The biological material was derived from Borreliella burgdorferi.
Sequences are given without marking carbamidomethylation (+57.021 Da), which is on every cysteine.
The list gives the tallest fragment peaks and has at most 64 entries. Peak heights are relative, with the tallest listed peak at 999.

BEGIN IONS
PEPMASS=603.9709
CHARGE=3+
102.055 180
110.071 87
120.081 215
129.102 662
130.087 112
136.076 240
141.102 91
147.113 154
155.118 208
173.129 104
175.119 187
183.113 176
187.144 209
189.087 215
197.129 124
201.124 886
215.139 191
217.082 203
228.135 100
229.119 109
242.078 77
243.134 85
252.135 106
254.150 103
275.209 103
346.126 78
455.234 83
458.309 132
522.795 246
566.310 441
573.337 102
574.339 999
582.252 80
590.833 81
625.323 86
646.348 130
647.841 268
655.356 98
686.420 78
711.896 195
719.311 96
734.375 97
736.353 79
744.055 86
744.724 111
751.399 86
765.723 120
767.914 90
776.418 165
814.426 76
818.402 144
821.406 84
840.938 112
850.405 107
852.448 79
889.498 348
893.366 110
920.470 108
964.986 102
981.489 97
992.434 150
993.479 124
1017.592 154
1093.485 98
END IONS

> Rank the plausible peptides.
[+42.0106]-SEEIEYKGSLEEVKK (confidence 0.90)

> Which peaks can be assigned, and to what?
  102.06 a1
  129.10 y1-H2O
  130.09 y1-NH3
  136.08 immonium Y
  147.11 y1
  275.21 y2
  590.83 y10++
  646.35 y11-H2O++
  655.36 y11++
  711.90 y12++
  776.42 y13++
  840.94 y14++
  889.50 y8
  1017.59 y9

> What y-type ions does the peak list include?
y1, y2, y8, y9, y10, y11, y12, y13 and y14.

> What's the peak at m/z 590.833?
Peak m/z 590.833 -> y10++: the last 10 residues (YKGSLEEVKK), charge 2+.